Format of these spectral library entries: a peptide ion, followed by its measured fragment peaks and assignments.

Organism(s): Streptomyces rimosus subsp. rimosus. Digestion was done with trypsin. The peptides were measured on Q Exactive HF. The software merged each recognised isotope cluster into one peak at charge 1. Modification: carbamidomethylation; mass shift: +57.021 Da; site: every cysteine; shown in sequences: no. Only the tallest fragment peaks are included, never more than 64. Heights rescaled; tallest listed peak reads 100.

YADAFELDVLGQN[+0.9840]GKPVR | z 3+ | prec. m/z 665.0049
137.080 Th, 9
147.113 Th, 9
155.082 Th, 12
159.076 Th, 15 = internal-AD-CO
169.134 Th, 11 = internal-PV-CO
175.120 Th, 30 = y_1
185.165 Th, 10
187.072 Th, 17 = internal-AD
197.130 Th, 13 = internal-PV
201.124 Th, 11 = internal-LD-CO
207.113 Th, 60 = a_2
215.140 Th, 20 = internal-EL-CO
229.118 Th, 11 = internal-LD
235.108 Th, 27 = b_2
240.135 Th, 9
243.134 Th, 12 = internal-EL
258.109 Th, 14 = internal-ADA
277.120 Th, 19 = internal-FE
312.154 Th, 8
327.130 Th, 8
328.187 Th, 13 = internal-LDV
334.140 Th, 10 = internal-DAF
340.150 Th, 10 = internal-ELD-H2O
341.220 Th, 24
345.140 Th, 8
350.136 Th, 40 = b_3
358.163 Th, 10 = internal-ELD
371.241 Th, 29 = y_3
505.229 Th, 9 = internal-FELD
556.359 Th, 51 = y_5
573.198 Th, 23
609.346 Th, 9
611.278 Th, 10
656.793 Th, 11
671.388 Th, 47 = y_6
731.406 Th, 11
733.411 Th, 9
747.443 Th, 59
758.419 Th, 19
765.940 Th, 14
799.444 Th, 14 = y_7
816.424 Th, 9
839.411 Th, 10
856.467 Th, 100 = y_8
871.504 Th, 13
897.465 Th, 21
901.514 Th, 18
942.544 Th, 11
969.553 Th, 64 = y_9
969.561 Th, 10
972.556 Th, 8
973.527 Th, 8
1000.587 Th, 8
1021.558 Th, 12
1057.604 Th, 15
1068.621 Th, 18 = y_10
1086.572 Th, 15
1131.498 Th, 9
1174.711 Th, 48
1183.646 Th, 31 = y_11
1296.739 Th, 17 = y_12
1401.841 Th, 23
1531.888 Th, 15
1750.963 Th, 50
How sure: 99%

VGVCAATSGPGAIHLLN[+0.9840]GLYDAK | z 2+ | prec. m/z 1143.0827
159.065 Th, 2
175.119 Th, 7
185.092 Th, 2
199.181 Th, 2
218.150 Th, 3 = y_2
219.087 Th, 2
226.119 Th, 2 = internal-PGA
227.176 Th, 2
242.150 Th, 2 = internal-GAI
256.166 Th, 2 = b_3
260.197 Th, 3
303.114 Th, 2 = internal-CAA
317.129 Th, 2 = internal-GVC
325.189 Th, 2
333.177 Th, 3 = y_3
373.281 Th, 2
428.290 Th, 3
430.302 Th, 2
496.241 Th, 3 = y_4
515.320 Th, 2
615.285 Th, 3
666.348 Th, 6 = y_6
714.356 Th, 3
781.382 Th, 4 = y_7
796.407 Th, 2
826.386 Th, 3
835.390 Th, 2
894.467 Th, 3 = y_8
935.482 Th, 2 = y_19++
1007.534 Th, 3 = y_9
1014.448 Th, 2
1016.502 Th, 6
1121.591 Th, 2
1135.579 Th, 2
1145.611 Th, 3
1232.628 Th, 2
1278.647 Th, 2 = b_14
1322.663 Th, 3
1335.754 Th, 4
1347.671 Th, 2
1347.697 Th, 3
1358.562 Th, 2
1391.702 Th, 4 = b_15
1406.705 Th, 2
1482.804 Th, 4 = y_14
1486.641 Th, 2
1506.739 Th, 2
1539.824 Th, 8 = y_15
1571.731 Th, 2
1599.694 Th, 2
1619.825 Th, 6 = b_17
1626.869 Th, 3 = y_16
1627.833 Th, 4
1667.785 Th, 4
1727.922 Th, 6 = y_17
1740.841 Th, 2
1798.968 Th, 2 = y_18
1799.937 Th, 2
1819.911 Th, 5
1821.891 Th, 2
1870.964 Th, 2
2267.204 Th, 10
2285.265 Th, 100
2286.218 Th, 27
How sure: 99%